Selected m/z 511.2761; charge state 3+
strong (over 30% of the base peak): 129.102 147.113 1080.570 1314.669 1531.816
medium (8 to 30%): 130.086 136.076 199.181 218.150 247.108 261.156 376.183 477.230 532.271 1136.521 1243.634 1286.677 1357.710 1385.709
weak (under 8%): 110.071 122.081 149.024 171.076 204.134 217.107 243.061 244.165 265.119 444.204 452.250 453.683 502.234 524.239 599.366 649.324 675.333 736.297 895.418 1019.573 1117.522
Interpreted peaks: 110.071 Imm-H, 129.102 y1-18, 130.086 y1-17, 136.076 Imm-Y, 147.113 y1, 218.150 y2, 452.250 y4, 532.271 b9-17(2+), 649.324 y6-17, 1080.570 b9, 1243.634 b10, 1286.677 a11, 1314.669 b11, 1357.710 a12, 1385.709 b12, 1531.816 prec
Candidate: VRRPHYGVDYAAK
Match confidence: high
Mods: none
Formula: C69H106N22O18
Explained intensity: 73%
Precursor neutral mass: 1530.806 Da
Order not fixed by the main ion series: V1-D9

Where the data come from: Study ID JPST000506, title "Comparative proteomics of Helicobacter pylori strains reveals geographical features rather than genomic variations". The protease here was trypsin.